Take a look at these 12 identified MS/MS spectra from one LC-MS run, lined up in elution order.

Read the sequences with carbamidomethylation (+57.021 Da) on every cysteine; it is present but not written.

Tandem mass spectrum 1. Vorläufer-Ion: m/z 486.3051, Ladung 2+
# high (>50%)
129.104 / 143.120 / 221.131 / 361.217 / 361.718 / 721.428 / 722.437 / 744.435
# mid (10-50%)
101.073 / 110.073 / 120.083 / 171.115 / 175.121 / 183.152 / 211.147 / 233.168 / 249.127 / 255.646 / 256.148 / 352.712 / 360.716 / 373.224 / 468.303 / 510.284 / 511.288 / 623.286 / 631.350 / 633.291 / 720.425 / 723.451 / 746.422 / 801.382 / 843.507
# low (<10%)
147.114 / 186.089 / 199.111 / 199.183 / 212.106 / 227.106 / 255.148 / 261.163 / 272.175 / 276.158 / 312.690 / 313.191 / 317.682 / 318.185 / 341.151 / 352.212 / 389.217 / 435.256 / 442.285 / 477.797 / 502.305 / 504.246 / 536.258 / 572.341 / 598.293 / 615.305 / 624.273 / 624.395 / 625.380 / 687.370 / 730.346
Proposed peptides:
#1 KVLEVIDR - 90%
Elemental formula: C43H78N12O13
Calculated monoisotopic mass: 970.5811 Da
Mass error: +14.9 ppm
Fragment matches: 175.121 -> y1, 502.305 -> y4, 631.350 -> y5, 744.435 -> y6, 843.507 -> y7, 211.147 -> b2-NH3

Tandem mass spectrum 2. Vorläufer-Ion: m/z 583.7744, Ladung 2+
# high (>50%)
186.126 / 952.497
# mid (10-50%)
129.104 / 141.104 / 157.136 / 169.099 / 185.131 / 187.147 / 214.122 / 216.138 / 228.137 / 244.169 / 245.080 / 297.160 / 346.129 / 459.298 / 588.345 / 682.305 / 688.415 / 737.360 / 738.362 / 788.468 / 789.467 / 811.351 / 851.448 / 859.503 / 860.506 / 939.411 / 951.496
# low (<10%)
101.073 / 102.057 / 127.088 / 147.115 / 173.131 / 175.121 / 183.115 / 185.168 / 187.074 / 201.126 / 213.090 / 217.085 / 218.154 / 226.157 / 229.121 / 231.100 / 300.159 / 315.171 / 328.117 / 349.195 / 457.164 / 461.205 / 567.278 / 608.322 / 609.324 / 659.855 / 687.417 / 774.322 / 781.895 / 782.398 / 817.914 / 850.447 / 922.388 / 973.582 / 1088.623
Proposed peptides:
#1 GAVQEDNFMR - 90%
Elemental formula: C48H75N15O17S
Calculated monoisotopic mass: 1165.5186 Da
Mass error: +13.4 ppm
Fragment matches: 175.121 -> y1, 567.278 -> y4, 682.305 -> y5, 811.351 -> y6, 939.411 -> y7, 228.137 -> b3, 922.388 -> y7-NH3, 461.205 -> y7-H2O++, 101.073 -> a2, 102.057 -> imm. E
Probable co-eluting peptide: LADETEDLATVESKPK (3+, m/z 582.64): 147.115 -> y1, 185.131 -> b2, 244.169 -> y2, 300.159 -> b3, 459.298 -> y4, 588.345 -> y5, 687.417 -> y6, 774.322 -> b7, 859.503 -> y8

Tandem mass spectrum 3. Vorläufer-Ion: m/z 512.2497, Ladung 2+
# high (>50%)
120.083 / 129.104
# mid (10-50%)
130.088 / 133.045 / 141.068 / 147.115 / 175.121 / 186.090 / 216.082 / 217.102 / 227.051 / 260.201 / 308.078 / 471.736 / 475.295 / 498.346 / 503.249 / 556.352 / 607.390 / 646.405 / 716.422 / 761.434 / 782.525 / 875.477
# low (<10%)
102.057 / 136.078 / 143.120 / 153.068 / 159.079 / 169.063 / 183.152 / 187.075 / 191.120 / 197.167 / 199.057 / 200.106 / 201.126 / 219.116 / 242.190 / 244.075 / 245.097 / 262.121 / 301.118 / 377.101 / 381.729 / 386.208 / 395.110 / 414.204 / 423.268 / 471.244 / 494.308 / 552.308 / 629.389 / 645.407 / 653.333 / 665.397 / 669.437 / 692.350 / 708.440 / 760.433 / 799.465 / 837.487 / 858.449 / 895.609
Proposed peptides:
#1 CM[Oxidation]SMPLIR - 98%
Elemental formula: C41H74N12O12S3
Calculated monoisotopic mass: 1022.4711 Da
Mass error: +13.4 ppm
Fragment matches: 175.121 -> y1, 498.346 -> y4, 629.389 -> y5, 716.422 -> y6, 308.078 -> b2, 395.110 -> b3, 799.465 -> y7-CH4SO, 377.101 -> b3-H2O, 133.045 -> a1, 503.249 -> precursor-H2O++
Probable co-eluting peptide: ANETLAYLK (2+, m/z 511.79): 147.115 -> y1, 186.090 -> b2, 260.201 -> y2, 423.268 -> y3, 607.390 -> y5, 708.440 -> y6, 837.487 -> y7

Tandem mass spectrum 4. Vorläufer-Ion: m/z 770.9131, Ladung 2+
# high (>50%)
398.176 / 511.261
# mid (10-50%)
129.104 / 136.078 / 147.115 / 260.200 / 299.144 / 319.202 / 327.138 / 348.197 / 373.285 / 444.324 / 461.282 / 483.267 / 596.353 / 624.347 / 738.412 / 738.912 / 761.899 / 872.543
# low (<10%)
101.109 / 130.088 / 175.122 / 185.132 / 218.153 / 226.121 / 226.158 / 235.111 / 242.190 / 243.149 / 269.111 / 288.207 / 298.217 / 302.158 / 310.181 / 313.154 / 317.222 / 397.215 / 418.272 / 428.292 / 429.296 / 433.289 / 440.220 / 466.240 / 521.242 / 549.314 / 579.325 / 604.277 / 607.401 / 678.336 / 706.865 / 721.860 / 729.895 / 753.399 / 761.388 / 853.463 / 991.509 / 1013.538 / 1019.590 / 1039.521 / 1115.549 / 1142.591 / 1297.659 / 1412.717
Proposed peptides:
#1 KPSITNFNELSYK - 95%
Elemental formula: C70H109N17O22
Calculated monoisotopic mass: 1539.7933 Da
Mass error: +11.9 ppm
Fragment matches: 147.115 -> y1, 310.181 -> y2, 397.215 -> y3, 753.399 -> y6, 1115.549 -> y9, 1412.717 -> y12, 706.865 -> y12++, 226.158 -> b2, 129.104 -> y1-H2O, 130.088 -> y1-NH3, 1297.659 -> y11-H2O, 624.347 -> b6-NH3, 1013.538 -> b9-H2O, 101.109 -> a1, 761.899 -> precursor-H2O++, 136.078 -> imm. Y
Probable co-eluting peptide: KNYDM[Oxidation]PIIMVTAK (2+, m/z 770.40): 218.153 -> y2, 243.149 -> b2, 319.202 -> y3, 418.272 -> y4, 521.242 -> b4, 549.314 -> y5, 872.543 -> y8, 991.509 -> b8

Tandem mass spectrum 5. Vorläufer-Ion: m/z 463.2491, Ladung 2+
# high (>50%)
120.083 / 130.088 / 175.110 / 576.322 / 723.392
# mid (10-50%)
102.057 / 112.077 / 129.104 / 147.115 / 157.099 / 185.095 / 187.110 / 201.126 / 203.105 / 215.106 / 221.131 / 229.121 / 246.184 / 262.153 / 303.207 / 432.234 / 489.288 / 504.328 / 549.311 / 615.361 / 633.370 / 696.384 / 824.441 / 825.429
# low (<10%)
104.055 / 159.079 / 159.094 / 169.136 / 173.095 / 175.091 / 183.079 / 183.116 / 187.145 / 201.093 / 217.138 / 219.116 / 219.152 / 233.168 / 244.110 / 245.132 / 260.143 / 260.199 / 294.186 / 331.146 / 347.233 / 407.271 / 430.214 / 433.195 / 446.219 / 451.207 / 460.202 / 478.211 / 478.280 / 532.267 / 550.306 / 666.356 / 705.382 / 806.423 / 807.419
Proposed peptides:
#1 TTFSWGVK - 99%
Elemental formula: C44H64N10O12
Calculated monoisotopic mass: 924.4705 Da
Mass error: +14.2 ppm
Fragment matches: 147.115 -> y1, 246.184 -> y2, 303.207 -> y3, 489.288 -> y4, 576.322 -> y5, 723.392 -> y6, 824.441 -> y7, 203.105 -> b2, 129.104 -> y1-H2O, 130.088 -> y1-NH3, 705.382 -> y6-H2O, 806.423 -> y7-H2O, 807.419 -> y7-NH3, 185.095 -> b2-H2O, 175.110 -> a2, 157.099 -> internal-GV, 244.110 -> internal-WG, 331.146 -> internal-SWG, 430.214 -> internal-SWGV, 478.211 -> internal-FSWG, 120.083 -> imm. F, 159.094 -> imm. W
Probable co-eluting peptide: VEFAMTVK (2+, m/z 462.75): 229.121 -> b2, 347.233 -> y3, 549.311 -> y5, 696.384 -> y6, 825.429 -> y7

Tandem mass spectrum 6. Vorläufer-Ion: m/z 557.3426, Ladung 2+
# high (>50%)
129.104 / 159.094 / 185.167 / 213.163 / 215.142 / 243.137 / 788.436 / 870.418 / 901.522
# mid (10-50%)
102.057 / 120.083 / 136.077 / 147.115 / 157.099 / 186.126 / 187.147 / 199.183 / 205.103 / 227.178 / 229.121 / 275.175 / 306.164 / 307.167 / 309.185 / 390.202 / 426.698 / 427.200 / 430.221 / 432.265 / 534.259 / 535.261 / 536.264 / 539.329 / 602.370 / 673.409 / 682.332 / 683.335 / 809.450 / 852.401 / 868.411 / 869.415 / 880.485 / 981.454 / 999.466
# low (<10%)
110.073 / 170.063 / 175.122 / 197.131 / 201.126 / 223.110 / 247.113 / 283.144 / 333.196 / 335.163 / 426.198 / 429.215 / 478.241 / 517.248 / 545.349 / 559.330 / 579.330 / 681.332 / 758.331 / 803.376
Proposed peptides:
#1 VLIDAGIVSAR - 99%
Elemental formula: C49H88N14O15
Calculated monoisotopic mass: 1112.6554 Da
Mass error: +13.7 ppm
Fragment matches: 175.122 -> y1, 333.196 -> y3, 432.265 -> y4, 545.349 -> y5, 602.370 -> y6, 673.409 -> y7, 788.436 -> y8, 901.522 -> y9, 213.163 -> b2, 185.167 -> a2

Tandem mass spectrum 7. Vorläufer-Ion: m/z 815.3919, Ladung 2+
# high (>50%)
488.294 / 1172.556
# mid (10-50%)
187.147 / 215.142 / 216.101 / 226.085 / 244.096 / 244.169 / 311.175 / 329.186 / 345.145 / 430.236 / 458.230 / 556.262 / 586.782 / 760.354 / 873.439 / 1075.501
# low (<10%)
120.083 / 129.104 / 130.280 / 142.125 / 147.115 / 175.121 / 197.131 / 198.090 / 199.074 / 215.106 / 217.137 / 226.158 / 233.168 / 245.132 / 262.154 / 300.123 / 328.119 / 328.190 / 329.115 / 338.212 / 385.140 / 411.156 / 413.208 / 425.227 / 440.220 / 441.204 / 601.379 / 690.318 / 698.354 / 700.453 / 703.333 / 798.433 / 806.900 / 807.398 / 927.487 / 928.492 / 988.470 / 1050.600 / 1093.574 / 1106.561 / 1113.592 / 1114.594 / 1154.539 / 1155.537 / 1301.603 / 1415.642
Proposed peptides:
#1 ITNEPSDLGFMYSR - 99%
Elemental formula: C71H108N18O24S
Calculated monoisotopic mass: 1628.7505 Da
Mass error: +11.5 ppm
Fragment matches: 175.121 -> y1, 262.154 -> y2, 556.262 -> y4, 703.333 -> y5, 760.354 -> y6, 873.439 -> y7, 988.470 -> y8, 1075.501 -> y9, 1172.556 -> y10, 586.782 -> y10++, 1301.603 -> y11, 1415.642 -> y12, 215.142 -> b2, 329.186 -> b3, 458.230 -> b4, 1154.539 -> y10-H2O, 1155.537 -> y10-NH3, 197.131 -> b2-H2O, 311.175 -> b3-H2O, 440.220 -> b4-H2O, 441.204 -> b4-NH3, 187.147 -> a2, 430.236 -> a4, 198.090 -> internal-TN-H2O, 216.101 -> internal-TN, 226.085 -> internal-NE-H2O, 244.096 -> internal-NE, 300.123 -> internal-PSD, 345.145 -> internal-TNE, 413.208 -> internal-PSDL, 120.083 -> imm. F

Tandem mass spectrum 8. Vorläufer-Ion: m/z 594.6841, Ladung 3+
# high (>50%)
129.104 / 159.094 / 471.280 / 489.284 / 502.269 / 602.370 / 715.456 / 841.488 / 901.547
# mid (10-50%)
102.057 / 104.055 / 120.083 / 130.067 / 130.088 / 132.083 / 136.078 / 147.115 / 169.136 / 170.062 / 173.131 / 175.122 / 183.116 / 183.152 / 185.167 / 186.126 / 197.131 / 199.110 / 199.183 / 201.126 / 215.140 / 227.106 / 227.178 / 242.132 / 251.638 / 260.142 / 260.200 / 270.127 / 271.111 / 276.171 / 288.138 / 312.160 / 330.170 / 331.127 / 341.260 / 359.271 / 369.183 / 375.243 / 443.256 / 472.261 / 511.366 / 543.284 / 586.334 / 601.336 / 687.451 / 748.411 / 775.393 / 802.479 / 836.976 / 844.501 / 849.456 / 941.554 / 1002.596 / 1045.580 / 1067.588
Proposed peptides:
#1 KIVGLTNDPELLNSIR - 99%
Elemental formula: C78H136N22O25
Calculated monoisotopic mass: 1781.0047 Da
Mass error: +14.4 ppm
Fragment matches: 175.122 -> y1, 375.243 -> y3, 489.284 -> y4, 602.370 -> y5, 715.456 -> y6, 844.501 -> y7, 941.554 -> y8, 471.280 -> y8++, 341.260 -> b3, 511.366 -> b5, 841.488 -> b8, 1067.588 -> b10, 472.261 -> y4-NH3, 331.127 -> internal-TND, 102.057 -> imm. E

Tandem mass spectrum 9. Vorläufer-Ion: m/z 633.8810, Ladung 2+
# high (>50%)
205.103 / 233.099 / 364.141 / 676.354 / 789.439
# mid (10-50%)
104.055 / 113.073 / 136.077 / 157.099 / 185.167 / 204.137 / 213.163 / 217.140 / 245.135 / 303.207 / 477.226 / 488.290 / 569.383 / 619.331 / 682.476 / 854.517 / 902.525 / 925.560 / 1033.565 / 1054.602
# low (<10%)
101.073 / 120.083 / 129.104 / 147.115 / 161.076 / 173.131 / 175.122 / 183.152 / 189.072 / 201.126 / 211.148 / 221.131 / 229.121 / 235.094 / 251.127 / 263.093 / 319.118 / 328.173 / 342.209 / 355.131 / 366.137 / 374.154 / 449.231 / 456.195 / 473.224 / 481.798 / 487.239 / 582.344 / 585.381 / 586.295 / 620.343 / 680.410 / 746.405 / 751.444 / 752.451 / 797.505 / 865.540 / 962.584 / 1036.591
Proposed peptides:
#1 LVEAGDLPIIAR - 90%
Elemental formula: C57H99N15O17
Calculated monoisotopic mass: 1265.7343 Da
Mass error: +10.3 ppm
Fragment matches: 175.122 -> y1, 569.383 -> y5, 682.476 -> y6, 797.505 -> y7, 854.517 -> y8, 925.560 -> y9, 1054.602 -> y10, 213.163 -> b2, 342.209 -> b3, 1036.591 -> y10-H2O, 185.167 -> a2
Probable co-eluting peptide: TMMIIGMGQVGK (2+, m/z 633.33): 147.115 -> y1, 204.137 -> y2, 233.099 -> b2, 303.207 -> y3, 364.141 -> b3, 477.226 -> b4, 488.290 -> y5, 619.331 -> y6, 676.354 -> y7, 789.439 -> y8, 902.525 -> y9, 1033.565 -> y10

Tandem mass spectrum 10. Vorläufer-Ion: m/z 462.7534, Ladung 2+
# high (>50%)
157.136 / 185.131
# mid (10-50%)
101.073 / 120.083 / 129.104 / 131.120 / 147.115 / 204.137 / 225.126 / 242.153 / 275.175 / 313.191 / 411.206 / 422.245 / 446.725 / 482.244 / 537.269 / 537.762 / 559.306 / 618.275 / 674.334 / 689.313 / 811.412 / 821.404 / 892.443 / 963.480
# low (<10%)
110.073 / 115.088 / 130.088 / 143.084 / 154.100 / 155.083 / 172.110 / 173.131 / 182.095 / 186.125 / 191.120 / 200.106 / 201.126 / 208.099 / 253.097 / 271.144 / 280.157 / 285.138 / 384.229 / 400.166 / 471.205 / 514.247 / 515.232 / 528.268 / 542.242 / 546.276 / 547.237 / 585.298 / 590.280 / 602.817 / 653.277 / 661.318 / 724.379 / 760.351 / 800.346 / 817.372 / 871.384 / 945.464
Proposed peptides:
#1 ISLDFAMK - 90%
Elemental formula: C42H69N9O12S
Calculated monoisotopic mass: 923.4786 Da
Mass error: +14.7 ppm
Fragment matches: 147.115 -> y1, 724.379 -> y6, 811.412 -> y7, 201.126 -> b2, 130.088 -> y1-NH3, 173.131 -> a2, 120.083 -> imm. F

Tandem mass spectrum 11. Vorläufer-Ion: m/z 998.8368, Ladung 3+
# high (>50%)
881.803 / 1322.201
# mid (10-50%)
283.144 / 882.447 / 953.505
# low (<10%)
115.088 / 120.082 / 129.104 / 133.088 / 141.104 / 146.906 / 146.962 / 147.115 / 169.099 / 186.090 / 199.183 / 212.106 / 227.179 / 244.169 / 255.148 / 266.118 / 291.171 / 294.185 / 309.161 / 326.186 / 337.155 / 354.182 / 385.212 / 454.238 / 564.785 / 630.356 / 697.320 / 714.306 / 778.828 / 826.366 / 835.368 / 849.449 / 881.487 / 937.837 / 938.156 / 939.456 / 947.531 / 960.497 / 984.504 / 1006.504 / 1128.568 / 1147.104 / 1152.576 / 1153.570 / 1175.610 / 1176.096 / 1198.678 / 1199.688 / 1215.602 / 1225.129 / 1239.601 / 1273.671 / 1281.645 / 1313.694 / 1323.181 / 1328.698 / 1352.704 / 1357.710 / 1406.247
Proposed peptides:
#1 M[Oxidation]KDQYGTTVLQTM[Oxidation]LLSNVLEDQYGSK - 90%
Elemental formula: C128H208N32O46S2
Calculated monoisotopic mass: 2993.4362 Da
Mass error: +17.5 ppm
Fragment matches: 147.115 -> y1, 291.171 -> y3, 454.238 -> y4, 697.320 -> y6, 826.366 -> y7, 939.456 -> y8, 1152.576 -> y10, 1239.601 -> y11, 1352.704 -> y12, 1128.568 -> y20++, 1153.570 -> b10, 1281.645 -> b11, 129.104 -> y1-H2O, 283.144 -> y5-NH3++

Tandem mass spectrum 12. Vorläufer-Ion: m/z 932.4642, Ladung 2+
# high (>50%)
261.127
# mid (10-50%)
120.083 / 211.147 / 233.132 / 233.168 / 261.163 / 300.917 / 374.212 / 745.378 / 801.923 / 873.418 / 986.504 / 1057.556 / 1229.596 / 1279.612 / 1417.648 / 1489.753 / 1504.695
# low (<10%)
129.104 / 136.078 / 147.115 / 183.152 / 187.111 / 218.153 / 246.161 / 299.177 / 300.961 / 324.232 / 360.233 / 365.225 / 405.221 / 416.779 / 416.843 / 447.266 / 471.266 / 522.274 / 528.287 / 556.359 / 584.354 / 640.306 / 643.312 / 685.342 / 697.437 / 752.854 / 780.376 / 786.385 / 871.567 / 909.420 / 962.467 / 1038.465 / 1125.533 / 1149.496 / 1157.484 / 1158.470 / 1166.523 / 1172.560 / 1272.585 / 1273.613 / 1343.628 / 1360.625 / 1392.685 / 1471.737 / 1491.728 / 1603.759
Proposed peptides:
#1 FLVSGMGDALSTYFEAR - 99%
Elemental formula: C84H126N20O26S
Calculated monoisotopic mass: 1862.8873 Da
Mass error: +14.2 ppm
Fragment matches: 246.161 -> y2, 522.274 -> y4, 685.342 -> y5, 786.385 -> y6, 873.418 -> y7, 986.504 -> y8, 1057.556 -> y9, 1172.560 -> y10, 1229.596 -> y11, 1360.625 -> y12, 1417.648 -> y13, 1504.695 -> y14, 752.854 -> y14++, 1603.759 -> y15, 261.163 -> b2, 360.233 -> b3, 447.266 -> b4, 1343.628 -> y12-NH3, 1471.737 -> b14-H2O, 233.168 -> a2, 120.083 -> imm. F, 136.078 -> imm. Y

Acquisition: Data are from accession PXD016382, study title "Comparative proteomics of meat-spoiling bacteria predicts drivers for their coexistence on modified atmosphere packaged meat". Recorded for this sample: material: bacterial cells; medium: meat simulation medium; time: exponential growth phase. enzyme=trypsin. Instrument used: Q Exactive HF-X. Fragmentation used: HCD.